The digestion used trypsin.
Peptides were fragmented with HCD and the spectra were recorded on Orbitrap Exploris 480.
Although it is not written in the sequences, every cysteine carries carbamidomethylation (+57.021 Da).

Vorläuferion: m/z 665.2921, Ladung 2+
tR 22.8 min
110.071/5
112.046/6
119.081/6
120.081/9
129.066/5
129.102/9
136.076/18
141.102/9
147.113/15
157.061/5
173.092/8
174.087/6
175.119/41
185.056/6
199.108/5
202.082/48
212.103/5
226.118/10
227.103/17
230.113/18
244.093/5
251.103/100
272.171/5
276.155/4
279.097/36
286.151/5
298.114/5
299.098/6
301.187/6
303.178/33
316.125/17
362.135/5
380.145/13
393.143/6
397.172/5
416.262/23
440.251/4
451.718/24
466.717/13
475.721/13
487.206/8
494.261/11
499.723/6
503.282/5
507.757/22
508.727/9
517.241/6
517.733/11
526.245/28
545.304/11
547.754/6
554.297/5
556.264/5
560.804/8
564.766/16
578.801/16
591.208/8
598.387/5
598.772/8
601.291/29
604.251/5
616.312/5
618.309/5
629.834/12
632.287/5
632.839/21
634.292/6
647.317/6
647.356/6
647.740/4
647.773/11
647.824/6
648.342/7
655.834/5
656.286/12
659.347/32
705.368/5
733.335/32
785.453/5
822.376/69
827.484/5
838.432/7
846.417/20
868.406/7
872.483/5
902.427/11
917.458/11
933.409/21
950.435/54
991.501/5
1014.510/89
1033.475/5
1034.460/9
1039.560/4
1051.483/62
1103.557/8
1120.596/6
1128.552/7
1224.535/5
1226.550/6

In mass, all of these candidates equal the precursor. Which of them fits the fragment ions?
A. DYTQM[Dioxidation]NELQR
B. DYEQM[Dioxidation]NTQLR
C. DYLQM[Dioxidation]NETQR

A = DYTQM[Dioxidation]NELQR.

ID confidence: 0.90
Matched peaks: 136.076 [immonium Y] | 175.119 [y1] | 212.103 [internal TQ-H2O] | 230.113 [internal TQ] | 244.093 [internal NE] | 251.103 [a2] | 279.097 [b2] | 286.151 [y2-NH3] | 303.178 [y2] | 362.135 [b3-H2O] | 380.145 [b3] | 393.143 [internal TQM[Dioxidation]] | 416.262 [y3] | 466.717 [y7-H2O(2+)] | 475.721 [y7(2+)] | 517.241 [y8-H2O(2+)] | 517.733 [y8-NH3(2+)] | 526.245 [y8(2+)] | 545.304 [y4] | 598.772 [y9-H2O(2+)] | 656.286 [precursor-H2O(2+)] | 659.347 [y5] | 822.376 [y6] | 933.409 [y7-NH3] | 950.435 [y7] | 1033.475 [y8-H2O] | 1034.460 [y8-NH3] | 1051.483 [y8]